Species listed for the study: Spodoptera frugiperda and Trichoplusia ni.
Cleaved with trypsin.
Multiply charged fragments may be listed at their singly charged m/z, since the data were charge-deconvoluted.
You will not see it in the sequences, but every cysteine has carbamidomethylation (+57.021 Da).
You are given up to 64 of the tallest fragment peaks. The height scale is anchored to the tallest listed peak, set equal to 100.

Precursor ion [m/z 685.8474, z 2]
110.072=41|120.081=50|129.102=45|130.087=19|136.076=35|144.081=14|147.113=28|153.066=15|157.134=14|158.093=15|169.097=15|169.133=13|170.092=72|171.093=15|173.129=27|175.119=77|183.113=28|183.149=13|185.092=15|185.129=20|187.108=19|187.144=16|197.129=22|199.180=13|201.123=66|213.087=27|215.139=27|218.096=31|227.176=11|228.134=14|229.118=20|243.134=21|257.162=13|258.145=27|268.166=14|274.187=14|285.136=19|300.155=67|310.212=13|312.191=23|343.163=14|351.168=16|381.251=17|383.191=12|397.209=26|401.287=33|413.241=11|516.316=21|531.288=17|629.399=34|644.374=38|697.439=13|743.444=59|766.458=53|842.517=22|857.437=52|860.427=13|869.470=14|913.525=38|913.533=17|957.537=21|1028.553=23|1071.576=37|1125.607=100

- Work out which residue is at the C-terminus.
  Arginine [R].

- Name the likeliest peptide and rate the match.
    NMPDFHIDLLR [near certain, 99%]

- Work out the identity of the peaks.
  110.07 (imm(H)), 120.08 (imm(F)), 158.09 (y1-NH3), 175.12 (y1), 218.10 (a2), 401.29 (y3), 516.32 (y4), 629.40 (y5), 766.46 (y6), 913.53 (y7), 1028.55 (y8), 1125.61 (y9)

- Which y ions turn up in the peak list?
  y1, y3, y4, y5, y6, y7, y8 and y9.

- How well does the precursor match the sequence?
  Expected m/z 685.8479; deviation -0.7 ppm.

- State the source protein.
  SFRICE_009902 (SFRICE_009902, A0A2H1V2W4, Spodoptera frugiperda), residues 165 to 175; it is shared, with other genes numbering 2.

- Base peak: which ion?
  m/z: 1125.607 | Ion: y9 | Description: the last 9 residues (PDFHIDLLR), charge 1+